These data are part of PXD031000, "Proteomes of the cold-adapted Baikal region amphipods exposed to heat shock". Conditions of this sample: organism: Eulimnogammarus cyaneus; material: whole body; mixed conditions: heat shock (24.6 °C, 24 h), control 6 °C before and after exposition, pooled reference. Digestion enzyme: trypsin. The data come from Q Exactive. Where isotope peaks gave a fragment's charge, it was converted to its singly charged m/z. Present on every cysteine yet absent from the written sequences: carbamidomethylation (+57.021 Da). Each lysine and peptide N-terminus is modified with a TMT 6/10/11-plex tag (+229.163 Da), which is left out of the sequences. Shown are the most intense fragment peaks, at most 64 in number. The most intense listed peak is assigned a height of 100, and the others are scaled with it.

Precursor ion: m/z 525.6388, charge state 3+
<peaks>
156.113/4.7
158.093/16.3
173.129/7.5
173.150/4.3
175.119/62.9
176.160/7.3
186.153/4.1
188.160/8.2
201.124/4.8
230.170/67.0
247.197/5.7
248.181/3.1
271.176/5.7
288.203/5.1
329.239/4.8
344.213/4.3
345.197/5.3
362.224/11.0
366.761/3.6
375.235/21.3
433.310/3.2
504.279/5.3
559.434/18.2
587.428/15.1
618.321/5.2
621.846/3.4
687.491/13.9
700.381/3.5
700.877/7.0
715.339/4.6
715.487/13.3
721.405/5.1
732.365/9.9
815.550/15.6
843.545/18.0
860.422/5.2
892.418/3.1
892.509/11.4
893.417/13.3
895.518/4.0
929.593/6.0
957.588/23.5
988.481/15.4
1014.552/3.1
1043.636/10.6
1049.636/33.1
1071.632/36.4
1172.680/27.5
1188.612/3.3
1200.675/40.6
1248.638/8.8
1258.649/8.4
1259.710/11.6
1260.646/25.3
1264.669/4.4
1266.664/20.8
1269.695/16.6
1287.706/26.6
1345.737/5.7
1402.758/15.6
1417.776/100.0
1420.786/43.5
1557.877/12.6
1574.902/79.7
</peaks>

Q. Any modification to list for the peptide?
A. The answer is no.

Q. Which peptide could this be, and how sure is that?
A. KQQNNESLR, secure

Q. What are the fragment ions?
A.
158.093 → y(1)-NH3
175.119 → y(1)
230.170 → tag ion
271.176 → y(2)-NH3
288.203 → y(2)
375.235 → y(3)
504.279 → y(4)
559.434 → a(1)
587.428 → b(1)
618.321 → y(5)
687.491 → a(2)
715.339 → y(6)-NH3
715.487 → b(2)
732.365 → y(6)
815.550 → a(3)
843.545 → b(3)
860.422 → y(7)
929.593 → a(4)
957.588 → b(4)
988.481 → y(8)
1043.636 → a(5)
1071.632 → b(5)
1172.680 → a(6)
1200.675 → b(6)
1259.710 → a(7)
1269.695 → b(7)-H2O
1287.706 → b(7)
1574.902 → precursor

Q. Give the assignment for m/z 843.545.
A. At m/z 843.545: b(3), corresponding to the first 3 residues (KQQ), charge 1+.

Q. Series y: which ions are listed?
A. y1, y2, y3, y4, y5, y6, y7 and y8.

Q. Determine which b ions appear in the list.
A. b1, b2, b3, b4, b5, b6 and b7.

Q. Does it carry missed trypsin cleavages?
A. 1 skipped, after K1.